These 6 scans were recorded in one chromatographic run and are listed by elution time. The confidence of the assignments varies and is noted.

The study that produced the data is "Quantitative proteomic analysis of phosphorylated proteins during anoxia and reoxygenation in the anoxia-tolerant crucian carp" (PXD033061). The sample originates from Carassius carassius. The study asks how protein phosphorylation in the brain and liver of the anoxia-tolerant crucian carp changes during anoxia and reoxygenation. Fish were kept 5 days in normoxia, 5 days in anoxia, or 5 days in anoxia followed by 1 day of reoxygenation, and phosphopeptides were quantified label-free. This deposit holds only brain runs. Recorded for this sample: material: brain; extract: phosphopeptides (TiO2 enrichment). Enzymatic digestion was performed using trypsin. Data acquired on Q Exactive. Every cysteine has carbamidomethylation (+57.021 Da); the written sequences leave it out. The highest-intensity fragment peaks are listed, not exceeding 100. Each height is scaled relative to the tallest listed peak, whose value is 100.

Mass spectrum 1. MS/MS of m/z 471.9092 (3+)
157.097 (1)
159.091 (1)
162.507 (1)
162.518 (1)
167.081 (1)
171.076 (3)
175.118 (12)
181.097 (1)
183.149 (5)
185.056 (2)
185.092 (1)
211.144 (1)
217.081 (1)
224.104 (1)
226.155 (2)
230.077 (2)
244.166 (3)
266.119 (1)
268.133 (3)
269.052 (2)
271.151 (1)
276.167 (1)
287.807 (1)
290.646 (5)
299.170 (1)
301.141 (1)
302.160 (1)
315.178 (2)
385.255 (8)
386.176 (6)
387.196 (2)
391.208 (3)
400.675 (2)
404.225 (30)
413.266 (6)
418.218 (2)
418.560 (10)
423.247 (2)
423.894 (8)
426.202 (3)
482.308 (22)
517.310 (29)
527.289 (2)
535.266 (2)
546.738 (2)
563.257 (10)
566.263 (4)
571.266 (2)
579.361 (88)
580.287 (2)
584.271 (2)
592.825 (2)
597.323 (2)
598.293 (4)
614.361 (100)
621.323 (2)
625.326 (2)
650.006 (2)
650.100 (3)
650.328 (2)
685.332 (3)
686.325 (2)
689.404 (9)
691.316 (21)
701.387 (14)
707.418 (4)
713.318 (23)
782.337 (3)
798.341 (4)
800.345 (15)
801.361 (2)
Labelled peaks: 157.097 [SP-CO internal], 167.081 [SP-H2O internal], 175.118 [y1], 183.149 [PL-CO internal], 185.092 [SP internal], 211.144 [PL internal], 217.081 [ES internal], 230.077 [b2], 276.167 [y2], 299.170 [y5-NH3 2+], 386.176 [b3], 387.196 [y3-NH3], 400.675 [b7 2+], 404.225 [y3], 517.310 [y4], 566.263 [b5-H2O], 584.271 [b5], 592.825 [y10 2+], 614.361 [y5], 650.328 [y11 2+], 701.387 [y6], 713.318 [b6], 782.337 [b7-H2O], 800.345 [b7]
Peptide call: NN[Deamidated]RPTESPLQTR
Match confidence: 60%
Could also be: N[Deamidated]NRPTESPLQTR [35%]
The fragments leave the site open.

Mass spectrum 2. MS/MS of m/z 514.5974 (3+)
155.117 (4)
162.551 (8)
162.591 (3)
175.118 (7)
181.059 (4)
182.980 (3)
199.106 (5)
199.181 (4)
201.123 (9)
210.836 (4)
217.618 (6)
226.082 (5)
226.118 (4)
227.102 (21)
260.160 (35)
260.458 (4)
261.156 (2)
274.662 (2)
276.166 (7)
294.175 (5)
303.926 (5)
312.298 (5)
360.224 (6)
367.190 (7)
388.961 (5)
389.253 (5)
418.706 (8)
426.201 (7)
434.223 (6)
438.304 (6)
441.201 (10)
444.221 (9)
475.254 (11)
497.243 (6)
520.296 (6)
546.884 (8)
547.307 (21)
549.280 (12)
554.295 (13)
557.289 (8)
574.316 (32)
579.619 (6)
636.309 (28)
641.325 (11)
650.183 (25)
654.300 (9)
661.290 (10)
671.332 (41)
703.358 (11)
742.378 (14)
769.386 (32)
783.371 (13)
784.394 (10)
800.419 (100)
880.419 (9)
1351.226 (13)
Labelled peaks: 201.123 [a2], 261.156 [y2], 360.224 [y3], 441.201 [PEVD internal], 475.254 [y4], 557.289 [b5], 574.316 [y5], 641.325 [b12 2+], 654.300 [b6-NH3], 671.332 [b6], 703.358 [y6], 742.378 [b7], 800.419 [y7]
Peptide call: N[Deamidated]LKAENAPEVDVNK
Match confidence: 75%
Could also be: NLKAEN[Deamidated]APEVDVNK [15%]
The fragments leave the site open.

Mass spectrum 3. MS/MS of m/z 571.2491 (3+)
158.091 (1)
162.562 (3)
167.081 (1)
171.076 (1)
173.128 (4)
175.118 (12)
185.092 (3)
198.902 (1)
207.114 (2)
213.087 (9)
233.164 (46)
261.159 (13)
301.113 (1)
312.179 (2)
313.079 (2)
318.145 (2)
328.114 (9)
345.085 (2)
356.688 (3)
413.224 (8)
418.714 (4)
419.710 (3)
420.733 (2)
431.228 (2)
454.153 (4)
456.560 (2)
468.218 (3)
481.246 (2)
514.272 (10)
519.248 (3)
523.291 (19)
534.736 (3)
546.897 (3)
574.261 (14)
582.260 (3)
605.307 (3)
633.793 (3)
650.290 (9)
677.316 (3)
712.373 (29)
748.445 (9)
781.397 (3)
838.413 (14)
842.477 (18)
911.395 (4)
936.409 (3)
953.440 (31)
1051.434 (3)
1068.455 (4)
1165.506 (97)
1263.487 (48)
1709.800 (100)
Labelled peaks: 158.091 [y1-NH3], 175.118 [y1], 185.092 [PD-CO internal], 207.114 [y3 2+], 213.087 [PD internal], 233.164 [a2], 261.159 [b2], 312.179 [y2], 328.114 [PDN[Deamidated] internal], 356.688 [y6 2+], 413.224 [y3], 419.710 [y8-H3PO4 2+], 431.228 [b4-H2O], 514.272 [y4], 534.736 [y10-H3PO4 2+], 633.793 [y12-H3PO4 2+], 677.316 [y13-H3PO4 2+], 712.373 [y6], 781.397 [y7-H3PO4], 838.413 [y8-H3PO4], 936.409 [y8], 953.440 [y9-H3PO4], 1051.434 [y9], 1068.455 [y10-H3PO4], 1165.506 [y11-H3PO4], 1263.487 [y11]
Peptide call: LFSTPDN[Deamidated]GS[Phospho]PTTTHR
Match confidence: 90%
Molecular formula: C69H107N20O29P
Theoretical neutral mass: 1710.7250 Da
Residues whose order the peaks leave open: L1-F2, S3-T4, P5-D6, G8-S9, P10-T11

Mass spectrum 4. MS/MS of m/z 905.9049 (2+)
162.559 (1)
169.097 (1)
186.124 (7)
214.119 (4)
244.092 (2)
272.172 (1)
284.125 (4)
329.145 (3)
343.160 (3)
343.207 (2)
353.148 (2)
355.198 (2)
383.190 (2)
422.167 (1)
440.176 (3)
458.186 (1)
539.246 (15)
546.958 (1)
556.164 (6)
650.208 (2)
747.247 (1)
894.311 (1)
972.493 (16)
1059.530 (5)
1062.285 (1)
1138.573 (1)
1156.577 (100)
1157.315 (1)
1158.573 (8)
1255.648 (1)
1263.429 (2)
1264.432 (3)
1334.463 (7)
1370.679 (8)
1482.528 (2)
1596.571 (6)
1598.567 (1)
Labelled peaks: 169.097 [AP internal], 244.092 [b3-H3PO4], 272.172 [y2], 343.160 [b4-H3PO4], 343.207 [y3], 458.186 [b5-H3PO4], 556.164 [b5], 972.493 [y10], 1059.530 [y11], 1138.573 [y12-H2O], 1156.577 [y12], 1255.648 [y13], 1370.679 [y14]
Peptide call: S[Phospho]SSVDVPSPGGMSTVAPR
Match confidence: 35%
Could also be: SSS[Phospho]VDVPSPGGMSTVAPR [25%]; SS[Phospho]SVDVPSPGGMSTVAPR [25%]
The fragments leave the site open.

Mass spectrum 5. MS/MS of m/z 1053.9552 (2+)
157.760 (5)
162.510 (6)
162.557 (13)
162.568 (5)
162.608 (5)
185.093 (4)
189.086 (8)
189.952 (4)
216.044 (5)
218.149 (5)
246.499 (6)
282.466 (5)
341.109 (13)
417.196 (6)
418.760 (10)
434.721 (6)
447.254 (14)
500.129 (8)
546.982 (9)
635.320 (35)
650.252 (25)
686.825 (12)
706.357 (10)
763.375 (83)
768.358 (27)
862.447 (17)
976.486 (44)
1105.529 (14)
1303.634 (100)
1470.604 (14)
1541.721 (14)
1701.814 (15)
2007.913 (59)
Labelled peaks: 189.086 [b2], 218.149 [y2], 417.196 [b4], 447.254 [y4], 635.320 [y6], 686.825 [y14-H3PO4 2+], 706.357 [y7], 763.375 [y8], 768.358 [y15-H3PO4 2+], 862.447 [y9], 976.486 [y10], 1105.529 [y11], 1303.634 [y13]
Peptide call: TSLN[Deamidated]GYS[Phospho]PTENVGAGMTQAK
Match confidence: 90%
Molecular formula: C84H136N23O36PS
Theoretical neutral mass: 2105.8977 Da
Residues whose order the peaks leave open: T1-S2, L3-N4, G5-S7, P8-T9, G15-M16, T17-Q18, A19-K20

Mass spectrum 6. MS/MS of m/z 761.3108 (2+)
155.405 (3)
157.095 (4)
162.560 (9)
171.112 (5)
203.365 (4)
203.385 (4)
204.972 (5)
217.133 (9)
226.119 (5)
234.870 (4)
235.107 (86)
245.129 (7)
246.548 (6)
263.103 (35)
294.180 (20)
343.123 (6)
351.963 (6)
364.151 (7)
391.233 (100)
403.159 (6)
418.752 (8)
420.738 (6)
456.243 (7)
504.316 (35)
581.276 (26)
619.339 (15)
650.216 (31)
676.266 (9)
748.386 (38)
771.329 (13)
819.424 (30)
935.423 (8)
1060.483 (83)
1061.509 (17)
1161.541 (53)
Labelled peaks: 217.133 [PF-CO internal], 235.107 [a2], 245.129 [PF internal], 263.103 [b2], 294.180 [y2], 364.151 [b3], 391.233 [y3], 403.159 [b4-H2O], 504.316 [y4], 581.276 [y11-H3PO4 2+], 619.339 [y5], 748.386 [y6], 819.424 [y7], 1060.483 [y10-H3PO4], 1161.541 [y11-H3PO4]
Peptide call: DFTGS[Phospho]DAEDLPFK
Match confidence: 95%
Molecular formula: C64H93N14O27P
Theoretical neutral mass: 1520.6072 Da
Residues whose order the peaks leave open: D1-F2, G4-D6, F12-K13